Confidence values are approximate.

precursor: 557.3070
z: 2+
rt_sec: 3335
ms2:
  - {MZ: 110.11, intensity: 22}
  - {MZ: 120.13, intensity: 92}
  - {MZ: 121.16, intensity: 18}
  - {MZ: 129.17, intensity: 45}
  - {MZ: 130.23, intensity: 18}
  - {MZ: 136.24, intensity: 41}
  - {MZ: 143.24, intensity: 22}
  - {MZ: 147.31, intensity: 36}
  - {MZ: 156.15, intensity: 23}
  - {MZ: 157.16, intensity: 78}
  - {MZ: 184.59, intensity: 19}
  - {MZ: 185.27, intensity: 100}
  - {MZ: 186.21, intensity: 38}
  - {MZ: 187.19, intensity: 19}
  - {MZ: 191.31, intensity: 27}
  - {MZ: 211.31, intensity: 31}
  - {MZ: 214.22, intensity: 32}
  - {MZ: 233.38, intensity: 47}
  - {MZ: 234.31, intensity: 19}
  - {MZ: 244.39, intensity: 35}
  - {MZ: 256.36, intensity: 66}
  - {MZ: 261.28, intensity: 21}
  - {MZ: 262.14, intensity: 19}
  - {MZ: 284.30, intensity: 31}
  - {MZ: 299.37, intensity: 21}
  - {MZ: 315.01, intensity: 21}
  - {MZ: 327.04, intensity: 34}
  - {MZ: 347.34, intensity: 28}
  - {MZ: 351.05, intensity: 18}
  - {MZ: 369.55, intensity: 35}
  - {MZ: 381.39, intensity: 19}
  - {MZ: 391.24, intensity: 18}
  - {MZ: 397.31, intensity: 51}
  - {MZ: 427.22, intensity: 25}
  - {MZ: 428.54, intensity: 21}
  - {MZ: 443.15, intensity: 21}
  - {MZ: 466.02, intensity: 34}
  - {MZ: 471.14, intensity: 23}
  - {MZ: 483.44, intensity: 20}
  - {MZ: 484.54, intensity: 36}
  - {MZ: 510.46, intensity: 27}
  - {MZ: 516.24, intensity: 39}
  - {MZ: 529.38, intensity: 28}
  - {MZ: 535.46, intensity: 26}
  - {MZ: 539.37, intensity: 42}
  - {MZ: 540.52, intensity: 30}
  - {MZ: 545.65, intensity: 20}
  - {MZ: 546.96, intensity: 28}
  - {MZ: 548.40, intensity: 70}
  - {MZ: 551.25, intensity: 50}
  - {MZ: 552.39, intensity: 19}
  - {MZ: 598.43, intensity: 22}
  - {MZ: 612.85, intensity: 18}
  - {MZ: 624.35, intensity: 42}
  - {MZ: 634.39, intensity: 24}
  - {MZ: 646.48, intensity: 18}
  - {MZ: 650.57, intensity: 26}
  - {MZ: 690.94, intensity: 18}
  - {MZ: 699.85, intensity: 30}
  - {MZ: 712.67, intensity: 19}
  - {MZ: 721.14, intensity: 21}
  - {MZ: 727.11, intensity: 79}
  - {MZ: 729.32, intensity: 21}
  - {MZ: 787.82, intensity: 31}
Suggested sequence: LAAAYNLLQH, 99%
Calculated monoisotopic mass: 1112.5978 Da
Matched intensity: 29%
Backbone bonds with an ion: 8 of 9
Protein: ATP-dependent 6-phosphofructokinase, liver type (Pfkl, P12382)
Protein positions: 99-108
Precursor neutral mass: 1112.599 Da
Order taken from the database: L1-A2
Explained peaks: 110.11 = immonium H | 136.24 = immonium Y | 156.15 = y1 | 157.16 = a2 | 185.27 = b2 | 256.36 = b3 | 284.30 = y2 | 299.37 = a4 | 397.31 = y3 | 510.46 = y4 | 548.40 = precursor-H2O++ | 624.35 = y5 | 787.82 = y6

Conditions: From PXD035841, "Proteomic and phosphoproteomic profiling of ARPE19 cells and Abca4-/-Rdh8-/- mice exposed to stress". Species in the dataset: Homo sapiens and Mus musculus. Digested with trypsin. Instrument: Orbitrap Fusion Lumos; fragmentation: HCD. Fragment tolerance: 0.5 m/z.